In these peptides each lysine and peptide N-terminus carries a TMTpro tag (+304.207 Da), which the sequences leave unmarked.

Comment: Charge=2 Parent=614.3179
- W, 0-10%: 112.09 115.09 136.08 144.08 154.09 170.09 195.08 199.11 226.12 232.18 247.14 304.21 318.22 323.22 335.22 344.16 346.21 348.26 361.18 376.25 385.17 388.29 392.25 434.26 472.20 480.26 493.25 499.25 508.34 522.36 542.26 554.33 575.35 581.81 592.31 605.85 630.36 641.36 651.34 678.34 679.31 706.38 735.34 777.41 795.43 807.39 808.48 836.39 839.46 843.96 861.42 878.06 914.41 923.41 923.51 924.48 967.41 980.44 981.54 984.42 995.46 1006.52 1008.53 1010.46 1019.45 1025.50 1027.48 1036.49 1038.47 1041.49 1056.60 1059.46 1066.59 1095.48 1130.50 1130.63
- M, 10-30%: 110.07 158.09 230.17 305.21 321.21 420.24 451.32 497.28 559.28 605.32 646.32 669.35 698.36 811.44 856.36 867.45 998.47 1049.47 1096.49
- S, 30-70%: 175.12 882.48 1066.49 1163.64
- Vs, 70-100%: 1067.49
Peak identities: y1 (175.12), b3 (669.35), y6 (646.32), cleaved tag (305.21), y1-NH3 (158.09), y5 (559.28), precursor-H2O++ (605.32), b5 (867.45), a2 (554.33), y5-NH3 (542.26), b1 (392.25), y3-NH3 (344.16), y7 (836.39), immonium R-NH3 (112.09), b3-H2O (651.34), internal PTGE (385.17), a5 (839.46), a3 (641.36), y3 (361.18)
Sequence: SW[Trp->Kynurenin]SPTGER
Confidence: good
Other contenders: none close
Formula: C46[13C]7H83N13[15N]2O18; Theoretical neutral mass: 1226.6216 Da; Matched intensity: 27%; Cleavages seen: 5 of 7; Order not fixed by the main ion series: P4-T5, G6-E7

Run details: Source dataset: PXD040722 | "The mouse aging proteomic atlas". Organism: Mus musculus. Recorded for this sample: strain: C57BL/6J; genotype: wild type; mixed in run: ages 6, 15, 24 and 30 months. Digestion protease: trypsin. The mass spectrometer used for acquisition was Orbitrap Fusion Lumos.